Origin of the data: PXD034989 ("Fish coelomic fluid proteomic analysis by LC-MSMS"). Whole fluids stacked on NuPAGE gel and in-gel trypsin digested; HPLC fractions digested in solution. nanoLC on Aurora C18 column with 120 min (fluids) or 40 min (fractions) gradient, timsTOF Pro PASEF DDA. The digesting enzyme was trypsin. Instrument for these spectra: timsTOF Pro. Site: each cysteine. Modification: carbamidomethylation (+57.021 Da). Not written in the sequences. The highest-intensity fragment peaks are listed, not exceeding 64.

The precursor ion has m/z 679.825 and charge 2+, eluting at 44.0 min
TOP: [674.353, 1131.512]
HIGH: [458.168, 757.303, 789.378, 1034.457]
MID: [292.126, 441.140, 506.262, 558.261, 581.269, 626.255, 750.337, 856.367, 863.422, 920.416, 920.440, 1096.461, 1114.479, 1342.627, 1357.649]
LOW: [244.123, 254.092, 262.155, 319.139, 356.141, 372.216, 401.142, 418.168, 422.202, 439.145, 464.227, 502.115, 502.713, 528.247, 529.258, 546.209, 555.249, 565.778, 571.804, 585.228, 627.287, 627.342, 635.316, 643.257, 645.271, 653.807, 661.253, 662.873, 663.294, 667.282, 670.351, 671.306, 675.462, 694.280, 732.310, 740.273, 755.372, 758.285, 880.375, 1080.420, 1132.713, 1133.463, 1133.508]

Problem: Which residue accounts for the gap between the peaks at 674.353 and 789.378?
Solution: Spacing 115.025 -> aspartate (D), residue mass 115.027.

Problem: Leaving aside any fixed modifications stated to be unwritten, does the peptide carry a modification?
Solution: Modifications to report: none.

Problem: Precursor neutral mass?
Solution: 1357.635 Da, the result of (m/z minus 1.00728) times 2.

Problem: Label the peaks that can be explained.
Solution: y4 506.262, y6 674.353, y7 789.378, y8 920.416, y9 1034.457, y10 1131.512, y10-NH3 1114.479, b4-NH3 422.202, b6-H2O 667.282, p-NH3²⁺ 671.306, internal-PNMD 458.168, internal-PAMVE 528.247, internal-PNMDPA 626.255

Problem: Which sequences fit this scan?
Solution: QVPNMDPAMVEK, probability 0.99

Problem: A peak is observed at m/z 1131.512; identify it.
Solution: m/z 1131.512: y10, the last 10 residues (PNMDPAMVEK), charge 1+.

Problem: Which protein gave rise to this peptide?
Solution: Zgc:114181 (A0A8C1RLG3, Cyprinus carpio), residues 463 to 474 (other genes whose proteins hold it: 26).

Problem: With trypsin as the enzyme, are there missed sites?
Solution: Missed sites: 0.

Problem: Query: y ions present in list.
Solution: y4, y6, y7, y8, y9 and y10.